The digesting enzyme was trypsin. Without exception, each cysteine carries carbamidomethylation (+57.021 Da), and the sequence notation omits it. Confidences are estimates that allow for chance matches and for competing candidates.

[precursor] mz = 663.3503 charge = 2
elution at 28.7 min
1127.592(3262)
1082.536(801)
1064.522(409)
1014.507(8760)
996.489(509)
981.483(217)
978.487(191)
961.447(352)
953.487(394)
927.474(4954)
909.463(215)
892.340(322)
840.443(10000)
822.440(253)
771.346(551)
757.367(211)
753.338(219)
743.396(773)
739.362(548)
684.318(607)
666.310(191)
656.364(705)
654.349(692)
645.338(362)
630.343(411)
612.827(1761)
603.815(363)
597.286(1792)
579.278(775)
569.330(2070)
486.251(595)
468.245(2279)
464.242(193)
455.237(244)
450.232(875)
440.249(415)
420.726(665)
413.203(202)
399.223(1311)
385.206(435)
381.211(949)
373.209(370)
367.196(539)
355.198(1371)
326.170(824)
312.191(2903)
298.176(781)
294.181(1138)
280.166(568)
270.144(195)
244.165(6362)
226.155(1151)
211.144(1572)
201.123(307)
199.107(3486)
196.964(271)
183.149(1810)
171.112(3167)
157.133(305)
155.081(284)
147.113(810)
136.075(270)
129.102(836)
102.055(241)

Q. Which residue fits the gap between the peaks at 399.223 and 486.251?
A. The difference is 87.028, which corresponds to serine (S), residue mass 87.032.

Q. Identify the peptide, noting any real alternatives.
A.
1. TPLSSPSSPVEPK, probability 99%

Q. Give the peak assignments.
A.
- y1+ +K, 147.113
- y2+ +P, 244.165
- y3+ +E, 373.209
- y5+ +PV, 569.330
- y6+ +S, 656.364
- y7+ +S, 743.396
- y8+ +P, 840.443
- y8++, 420.726
- y9+ +S, 927.474
- y9++, 464.242
- y10+ +S, 1014.507
- y11+ +L, 1127.592
- y12++ +P, 612.827
- b2+ +TP, 199.107
- b3+ +L, 312.191
- b4+ +S, 399.223
- b5+ +S, 486.251
- b8+ +PSS, 757.367
- b10+ +PV, 953.487
- b11+ +E, 1082.536
- y1-H2O+, 129.102
- y2-H2O+, 226.155
- y3-H2O+, 355.198
- y8-H2O+, 822.440
- y9-H2O+, 909.463
- y9-H2O++, 455.237
- y10-H2O+, 996.489
- y12-H2O++, 603.815
- b3-H2O+, 294.181
- b4-H2O+, 381.211
- b5-H2O+, 468.245
- b8-H2O+, 739.362
- b11-H2O+, 1064.522
- a2+, 171.112
- precursor-H2O++, 654.349
- int(PL-CO), 183.149
- int(LS), 201.123
- int(PL), 211.144
- int(PLS-H2O), 280.166
- int(PLS), 298.176
- int(PVE), 326.170
- int(PLSS), 385.206
- int(SPVE), 413.203
- int(PSSPVE), 597.286
- imm E, 102.055

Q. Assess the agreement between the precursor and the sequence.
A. Theoretical m/z 663.3510; mass error -1.1 ppm.

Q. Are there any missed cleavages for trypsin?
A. Missed sites: 0.

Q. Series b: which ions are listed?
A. b2, b3, b4, b5, b8, b10 and b11.